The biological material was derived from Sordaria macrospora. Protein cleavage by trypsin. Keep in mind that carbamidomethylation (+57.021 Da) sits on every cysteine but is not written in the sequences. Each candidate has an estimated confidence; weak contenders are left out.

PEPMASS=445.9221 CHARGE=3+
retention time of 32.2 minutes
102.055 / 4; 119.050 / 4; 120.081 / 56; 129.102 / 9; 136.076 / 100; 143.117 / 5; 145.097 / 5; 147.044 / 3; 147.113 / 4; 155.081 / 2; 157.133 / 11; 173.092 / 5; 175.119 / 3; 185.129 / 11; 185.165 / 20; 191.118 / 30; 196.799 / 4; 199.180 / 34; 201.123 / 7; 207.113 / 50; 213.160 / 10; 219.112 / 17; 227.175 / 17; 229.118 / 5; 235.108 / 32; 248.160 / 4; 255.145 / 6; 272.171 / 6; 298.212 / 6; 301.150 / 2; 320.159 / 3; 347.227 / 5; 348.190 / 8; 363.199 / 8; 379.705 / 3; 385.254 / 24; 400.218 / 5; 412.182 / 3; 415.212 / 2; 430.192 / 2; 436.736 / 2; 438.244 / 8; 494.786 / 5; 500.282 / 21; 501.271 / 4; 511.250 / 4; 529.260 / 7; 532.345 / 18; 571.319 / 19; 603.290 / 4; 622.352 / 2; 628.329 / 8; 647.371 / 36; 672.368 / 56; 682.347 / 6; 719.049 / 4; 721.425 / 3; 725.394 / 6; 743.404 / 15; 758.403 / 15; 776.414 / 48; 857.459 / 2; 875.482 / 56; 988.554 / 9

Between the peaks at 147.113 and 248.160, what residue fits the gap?
Between the peaks lies a gap of 101.047, matching threonine (T), for which the residue mass is 101.048.

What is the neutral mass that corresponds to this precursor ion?
1334.744 Da, found by subtracting 1.00728 from the m/z and multiplying the difference by 3.

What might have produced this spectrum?
YAIIVEDGKVTK
Reliability: 0.99

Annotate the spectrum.
136.076: immonium Y
875.482: y8
207.113: a2
776.414: y7
647.371: y6
199.180: int(II-CO)
235.108: b2
185.165: int(IV-CO)
532.345: y5
227.175: int(II)
758.403: y7-H2O
185.129: int(AI)
157.133: int(AI-CO)
213.160: int(IV)
129.102: y1-H2O
438.244: y8^2
348.190: b3
201.123: int(VT)
298.212: int(AII)
494.786: y9^2
229.118: int(VE)
347.227: y3
400.218: int(DGKV)
102.055: immonium E
248.160: y2
147.113: y1
379.705: y7-H2O^2
301.150: int(DGK)
430.192: int(EDGK)
Another precursor seems to contribute: FATADLPR, charge 2, m/z 445.74; its peaks: y1 175.119, b2 219.112, y2 272.171, b3 320.159, y3 385.254, y4 500.282, y5 571.319, y6 672.368, y7 743.404